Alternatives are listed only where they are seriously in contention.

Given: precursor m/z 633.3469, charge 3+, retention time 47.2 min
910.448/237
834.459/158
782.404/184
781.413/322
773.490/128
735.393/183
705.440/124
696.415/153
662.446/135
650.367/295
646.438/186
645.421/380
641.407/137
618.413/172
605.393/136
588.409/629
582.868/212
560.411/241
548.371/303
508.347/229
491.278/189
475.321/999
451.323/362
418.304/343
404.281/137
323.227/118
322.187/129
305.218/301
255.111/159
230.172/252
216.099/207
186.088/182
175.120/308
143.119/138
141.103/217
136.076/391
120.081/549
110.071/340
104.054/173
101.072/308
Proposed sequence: (+304.21)-LGIGQSQEMNTLFR
Confidence in the match: firm, 99%
Modifications: a TMTpro tag on the N-terminus
Theoretical neutral mass: 1897.0052 Da
Precursor error: +7.2 ppm
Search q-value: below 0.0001
Precursor neutral mass: 1897.019 Da
Residues whose order the peaks leave open: S6-Q7, N10-L12
Ion assignments: 175.120 y1, 322.187 y2, 650.367 y5, 781.413 y6, 910.448 y7, 418.304 b1, 475.321 b2, 588.409 b3, 645.421 b4, 773.490 b5, 560.411 a3, 186.088 internal-GQ, 216.099 internal-QS, 101.072 Imm-Q, 104.054 Imm-M, 120.081 Imm-F, 305.218 cleaved tag

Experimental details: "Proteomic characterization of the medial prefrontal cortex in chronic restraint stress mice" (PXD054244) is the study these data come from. Sample origin: Mus musculus. Experimental condition: material: medial prefrontal cortex. The digesting enzyme was trypsin. MS instrument: Orbitrap Fusion Lumos.